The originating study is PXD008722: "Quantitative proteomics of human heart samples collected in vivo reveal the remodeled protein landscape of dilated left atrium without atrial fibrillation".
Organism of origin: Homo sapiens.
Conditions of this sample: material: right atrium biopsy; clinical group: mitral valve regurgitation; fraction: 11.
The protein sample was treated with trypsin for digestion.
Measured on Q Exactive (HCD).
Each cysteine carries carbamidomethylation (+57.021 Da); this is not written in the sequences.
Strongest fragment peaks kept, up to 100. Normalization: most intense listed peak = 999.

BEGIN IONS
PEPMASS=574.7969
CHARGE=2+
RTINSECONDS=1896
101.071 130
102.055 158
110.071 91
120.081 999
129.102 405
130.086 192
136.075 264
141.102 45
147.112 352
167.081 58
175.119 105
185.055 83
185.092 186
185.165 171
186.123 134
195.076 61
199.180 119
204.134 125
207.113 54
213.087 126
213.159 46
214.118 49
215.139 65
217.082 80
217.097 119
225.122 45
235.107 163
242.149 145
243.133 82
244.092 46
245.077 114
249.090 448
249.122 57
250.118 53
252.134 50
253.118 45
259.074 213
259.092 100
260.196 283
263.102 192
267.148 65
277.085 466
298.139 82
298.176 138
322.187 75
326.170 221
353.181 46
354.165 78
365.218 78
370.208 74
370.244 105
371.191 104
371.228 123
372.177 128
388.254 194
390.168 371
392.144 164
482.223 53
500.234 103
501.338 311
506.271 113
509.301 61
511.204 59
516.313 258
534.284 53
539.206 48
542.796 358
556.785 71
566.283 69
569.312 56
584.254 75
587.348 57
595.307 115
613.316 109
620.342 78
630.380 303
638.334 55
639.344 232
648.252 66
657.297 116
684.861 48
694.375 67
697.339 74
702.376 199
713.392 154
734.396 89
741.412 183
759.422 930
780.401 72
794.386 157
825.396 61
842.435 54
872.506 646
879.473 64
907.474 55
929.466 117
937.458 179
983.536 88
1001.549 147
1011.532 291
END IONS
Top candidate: M[+15.9949]ELQ[+0.9840]EIQLK
Assignment confidence: 0.50
Runners-up: M[+15.9949]EIQ[+0.9840]EIQLK 0.50
The sequence fits with Ile and with Leu.
Fragment assignments (top candidate):
| m/z | ion |
|---|---|
| 147.112 | y1 |
| 260.196 | y2 |
| 388.254 | y3 |
| 501.338 | y4 |
| 630.380 | y5 |
| 759.422 | y6 |
| 872.506 | y7 |
| 1001.549 | y8 |
| 277.085 | b2 |
| 390.168 | b3 |
| 648.252 | b5 |
| 129.102 | y1-H2O |
| 130.086 | y1-NH3 |
| 370.244 | y3-H2O |
| 371.228 | y3-NH3 |
| 741.412 | y6-H2O |
| 983.536 | y8-H2O |
| 213.087 | b2-CH4SO |
| 259.074 | b2-H2O |
| 326.170 | b3-CH4SO |
| 584.254 | b5-CH4SO |
| 697.339 | b6-CH4SO |
| 825.396 | b7-CH4SO |
| 249.090 | a2 |
| 542.796 | p-CH4SO²⁺ |
| 566.283 | p-NH3²⁺ |
| 353.181 | EIQ-H2O internal |
| 354.165 | ELQ[+0.9840]-H2O internal |
| 371.191 | EIQ internal |
| 372.177 | ELQ[+0.9840] internal |
| 500.234 | Q[+0.9840]EIQ internal |
| 101.071 | imm. Q |
| 102.055 | imm. E |